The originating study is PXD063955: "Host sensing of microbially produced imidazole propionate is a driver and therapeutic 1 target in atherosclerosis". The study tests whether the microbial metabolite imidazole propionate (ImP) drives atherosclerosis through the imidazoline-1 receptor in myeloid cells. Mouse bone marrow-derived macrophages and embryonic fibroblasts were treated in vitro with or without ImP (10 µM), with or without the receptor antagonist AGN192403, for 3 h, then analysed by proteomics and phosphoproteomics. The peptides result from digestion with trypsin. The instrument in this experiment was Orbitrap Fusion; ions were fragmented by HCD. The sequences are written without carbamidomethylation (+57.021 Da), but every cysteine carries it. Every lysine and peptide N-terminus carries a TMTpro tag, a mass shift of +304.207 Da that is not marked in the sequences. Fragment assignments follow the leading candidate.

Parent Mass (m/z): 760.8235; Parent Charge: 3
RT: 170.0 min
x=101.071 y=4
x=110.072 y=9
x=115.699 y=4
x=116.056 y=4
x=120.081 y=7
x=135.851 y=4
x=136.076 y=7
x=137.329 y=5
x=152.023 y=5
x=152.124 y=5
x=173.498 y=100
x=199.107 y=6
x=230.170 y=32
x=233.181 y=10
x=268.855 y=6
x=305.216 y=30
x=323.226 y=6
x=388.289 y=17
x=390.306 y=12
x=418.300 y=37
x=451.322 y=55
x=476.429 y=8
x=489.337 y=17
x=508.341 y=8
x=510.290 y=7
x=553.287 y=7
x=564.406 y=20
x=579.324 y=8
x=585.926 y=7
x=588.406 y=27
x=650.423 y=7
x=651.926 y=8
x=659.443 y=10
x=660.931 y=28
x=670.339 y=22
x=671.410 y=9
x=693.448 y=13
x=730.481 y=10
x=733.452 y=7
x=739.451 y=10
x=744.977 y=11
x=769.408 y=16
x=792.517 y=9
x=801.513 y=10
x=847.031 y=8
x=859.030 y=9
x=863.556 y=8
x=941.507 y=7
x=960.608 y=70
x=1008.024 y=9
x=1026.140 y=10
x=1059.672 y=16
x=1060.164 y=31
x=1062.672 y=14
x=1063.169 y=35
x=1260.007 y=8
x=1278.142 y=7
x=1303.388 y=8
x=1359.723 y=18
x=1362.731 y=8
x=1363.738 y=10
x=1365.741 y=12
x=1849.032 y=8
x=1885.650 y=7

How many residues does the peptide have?
It contains 14 residues.

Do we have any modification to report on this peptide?
No reportable modification.

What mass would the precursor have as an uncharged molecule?
2279.449 Da = 3 × (m/z − 1.00728).

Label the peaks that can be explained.
451.322 → y1 +K
564.406 → y2 +I
693.448 → y3 +E
792.517 → y4 +V
863.556 → y5 +A
960.608 → y6 +P
847.031 → y11++
418.300 → b1 +I
489.337 → b2 +A
588.406 → b3 +V
659.443 → b4 +A
730.481 → b5 +A
801.513 → b6 +A
660.931 → b8++ +SK
744.977 → b10++ +PA
859.030 → b12++ +VE
651.926 → b8-H2O++
390.306 → a1
510.290 → int PAVEI
305.216 → cleaved tag

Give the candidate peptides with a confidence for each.
IAVAAASKPAVEIK
Probability correct: 0.99
Runners-up: -

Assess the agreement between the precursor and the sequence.
Calc. m/z 760.8206, error +3.9 ppm.

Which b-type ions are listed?
b1, b2, b3, b4, b5, b6, b8, b10 and b12.

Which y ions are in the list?
y1, y2, y3, y4, y5, y6 and y11.

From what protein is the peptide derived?
Cellular retinoic acid-binding protein 2 (Crabp2, P22935), residues 32 to 45.